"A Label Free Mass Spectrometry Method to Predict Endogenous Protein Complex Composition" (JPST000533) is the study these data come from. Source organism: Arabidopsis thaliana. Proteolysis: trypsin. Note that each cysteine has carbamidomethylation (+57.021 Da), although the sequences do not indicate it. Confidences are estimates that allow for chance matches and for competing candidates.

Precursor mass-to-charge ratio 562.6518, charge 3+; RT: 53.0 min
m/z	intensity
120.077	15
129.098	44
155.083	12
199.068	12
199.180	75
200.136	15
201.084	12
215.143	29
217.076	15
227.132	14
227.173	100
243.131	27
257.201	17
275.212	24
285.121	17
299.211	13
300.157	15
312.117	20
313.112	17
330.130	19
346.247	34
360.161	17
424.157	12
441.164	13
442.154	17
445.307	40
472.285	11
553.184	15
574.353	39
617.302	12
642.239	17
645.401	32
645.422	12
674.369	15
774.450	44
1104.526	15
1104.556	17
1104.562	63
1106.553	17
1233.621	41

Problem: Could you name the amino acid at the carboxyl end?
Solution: That is lysine (K).

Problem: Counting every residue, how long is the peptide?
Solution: It has 16 residues.

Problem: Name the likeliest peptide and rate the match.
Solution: LLILEGGSEEAEVAKK (0.99)

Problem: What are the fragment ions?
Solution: 199.18 (a2), 227.17 (b2), 275.21 (y2), 300.16 (int LEG), 312.12 (int EEA-H2O), 330.13 (int EEA), 346.25 (y3), 445.31 (y4), 574.35 (y5), 617.30 (y12++), 645.40 (y6), 774.45 (y7), 1104.56 (y11)

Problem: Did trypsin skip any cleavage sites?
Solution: 1, C-terminal to K15.

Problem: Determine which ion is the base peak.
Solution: At m/z 227.173 the ion is b2, which denotes the first 2 residues (LL), charge 1+.

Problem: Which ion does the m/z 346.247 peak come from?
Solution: The signal at m/z 346.247 is annotated y3: the last 3 residues (AKK), charge 1+.